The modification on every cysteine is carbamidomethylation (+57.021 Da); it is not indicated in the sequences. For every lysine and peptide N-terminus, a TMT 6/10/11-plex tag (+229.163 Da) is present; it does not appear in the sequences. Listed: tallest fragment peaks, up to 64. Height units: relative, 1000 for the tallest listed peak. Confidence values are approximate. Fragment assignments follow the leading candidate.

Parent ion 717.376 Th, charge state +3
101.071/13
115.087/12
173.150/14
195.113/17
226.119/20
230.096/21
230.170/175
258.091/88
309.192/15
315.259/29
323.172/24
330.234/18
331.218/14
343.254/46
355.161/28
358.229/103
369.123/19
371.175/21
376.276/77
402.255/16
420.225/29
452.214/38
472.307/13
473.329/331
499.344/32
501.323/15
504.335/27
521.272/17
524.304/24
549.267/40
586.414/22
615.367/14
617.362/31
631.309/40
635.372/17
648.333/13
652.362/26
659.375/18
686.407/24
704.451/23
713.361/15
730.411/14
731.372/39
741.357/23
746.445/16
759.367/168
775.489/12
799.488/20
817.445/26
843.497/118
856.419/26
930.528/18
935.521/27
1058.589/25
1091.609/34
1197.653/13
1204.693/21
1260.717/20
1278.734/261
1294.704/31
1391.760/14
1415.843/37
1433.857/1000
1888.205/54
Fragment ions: 376.276 is y1, 473.329 is y2, 586.414 is y3, 746.445 is y4, 843.497 is y5, 1197.653 is y8, 1294.704 is y9, 1391.760 is y10, 358.229 is b1, 631.309 is b3, 759.367 is b4, 856.419 is b5, 741.357 is b4-H2O, 330.234 is a1, 731.372 is a4, 323.172 is int. QPP, 355.161 is int. PQE, 371.175 is int. PCI, 420.225 is int. QPPP, 452.214 is int. PPQE, 549.267 is int. PPPQE, 101.071 is Q immonium, 230.170 is intact tag
Possible identities:
1) QP[Oxidation]CQPPPQEPCIPK, probability 90%
Modified residues: oxidation on P2
Monoisotopic mass: 2149.1066 Da
Matched intensity: 39%
Bond coverage: 10 of 13
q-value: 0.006

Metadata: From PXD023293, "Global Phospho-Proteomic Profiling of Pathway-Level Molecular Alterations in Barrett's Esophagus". Sample origin: Homo sapiens. Protease used: trypsin. Instrument: Q Exactive HF-X. Multiply charged fragments may be listed at their singly charged m/z, since the data were charge-deconvoluted.